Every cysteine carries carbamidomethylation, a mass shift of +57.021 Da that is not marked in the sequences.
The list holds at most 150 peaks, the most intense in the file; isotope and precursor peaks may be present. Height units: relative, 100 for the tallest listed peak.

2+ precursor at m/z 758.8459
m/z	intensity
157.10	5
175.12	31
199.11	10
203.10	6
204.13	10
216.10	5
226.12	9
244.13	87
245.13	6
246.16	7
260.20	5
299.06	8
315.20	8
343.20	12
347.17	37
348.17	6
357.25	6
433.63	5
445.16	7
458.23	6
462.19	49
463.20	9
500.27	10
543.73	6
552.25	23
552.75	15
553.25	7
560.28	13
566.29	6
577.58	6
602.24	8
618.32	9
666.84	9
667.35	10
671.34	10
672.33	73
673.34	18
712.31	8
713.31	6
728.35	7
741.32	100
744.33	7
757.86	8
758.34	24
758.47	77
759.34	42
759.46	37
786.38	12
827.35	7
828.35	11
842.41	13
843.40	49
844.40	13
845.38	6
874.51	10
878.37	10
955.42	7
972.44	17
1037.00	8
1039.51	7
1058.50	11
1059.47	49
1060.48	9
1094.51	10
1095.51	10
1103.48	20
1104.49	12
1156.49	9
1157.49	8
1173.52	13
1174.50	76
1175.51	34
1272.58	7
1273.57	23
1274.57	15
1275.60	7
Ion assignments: y1 at 175.12, y3 at 347.17, y4 at 462.19, y6 at 672.33, y7 at 786.38, y8 at 843.40, y9 at 972.44, y10 at 1059.47, y11 at 1174.50, y12 at 1273.57, b3 at 244.13, b4 at 343.20, b5 at 458.23, y4-NH3 at 445.16, y9-NH3 at 955.42, y11-H2O at 1156.49, b3-H2O at 226.12, b9-H2O at 827.35, b9-NH3 at 828.35, a4 at 315.20, internal GV at 157.10, y3 13C at 348.17, y4 13C at 463.20, y6 13C at 673.34, y8 13C at 844.40, y10 13C at 1060.48, y11-H2O 13C at 1157.49, y11 13C at 1175.51, y12 13C at 1274.57
Matches:
1. SGVVDSEGNPIN[+0.9840]GDR (prob. 99%)
Mods: deamidation on N12; Monoisotopic mass: 1515.6801 Da; Backbone bonds with an ion: 10 of 14; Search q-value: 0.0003; Observed mass: 1515.677 Da; Stretches of unproven order: S1-V3, P10-I11, G13-D14

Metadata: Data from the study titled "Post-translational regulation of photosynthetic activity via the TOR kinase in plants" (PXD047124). Sampled organism(s): Nicotiana benthamiana. Sample details: material: leaf; treatment: biotin labelling; time: 30 min; extract: streptavidin enrichment of biotinylated proteins. Enzyme used for proteolysis: trypsin. The spectra come from Q Exactive, and fragmentation was by HCD.